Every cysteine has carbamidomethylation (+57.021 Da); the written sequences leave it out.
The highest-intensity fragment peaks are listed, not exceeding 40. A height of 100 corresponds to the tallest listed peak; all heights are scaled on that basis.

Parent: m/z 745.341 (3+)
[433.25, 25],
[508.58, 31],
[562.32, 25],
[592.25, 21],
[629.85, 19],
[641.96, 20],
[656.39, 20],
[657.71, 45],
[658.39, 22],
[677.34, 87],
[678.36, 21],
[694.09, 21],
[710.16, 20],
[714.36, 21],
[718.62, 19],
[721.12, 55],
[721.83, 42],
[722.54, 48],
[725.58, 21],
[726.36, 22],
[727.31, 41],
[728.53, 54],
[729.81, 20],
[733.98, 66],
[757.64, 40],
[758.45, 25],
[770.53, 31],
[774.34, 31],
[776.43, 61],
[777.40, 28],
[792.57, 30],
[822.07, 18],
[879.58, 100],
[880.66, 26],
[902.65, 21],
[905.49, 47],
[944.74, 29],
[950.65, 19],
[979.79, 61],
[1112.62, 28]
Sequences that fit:
1. EFAEN[+0.9840]EAKPIAQEVDEEER: 95%
PTMs: deamidation on N5 | Formula: C94H144N24O39 | Calculated mass: 2233.0023 Da | Explained intensity: 56% | Backbone bonds with an ion: 12 of 18 | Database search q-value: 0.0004 | Organism: Eubacterium limosum
Peak assignments:
| m/z | ion |
|---|---|
| 433.25 | y3 |
| 562.32 | y4 |
| 592.25 | b5 |
| 629.85 | y16³⁺ |
| 656.39 | b12-H2O²⁺ |
| 657.71 | y11²⁺ |
| 677.34 | y5 |
| 678.36 | y5 M+1 |
| 721.83 | y12²⁺ |
| 729.81 | b13²⁺ |
| 757.64 | y13²⁺ |
| 770.53 | b14-H2O²⁺ |
| 774.34 | b7-H2O |
| 776.43 | y6 |
| 777.40 | y6 M+1 |
| 822.07 | y14²⁺ |
| 879.58 | y15²⁺ |
| 905.49 | y7 |
| 979.79 | y17²⁺ |
| 1112.62 | b10-H2O |

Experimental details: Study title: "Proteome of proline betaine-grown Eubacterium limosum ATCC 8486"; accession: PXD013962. Sample organism: Eubacterium limosum. Protein digestion was performed with trypsin. MS used: Orbitrap Fusion. The fragment scans are low resolution (about ±0.5 m/z).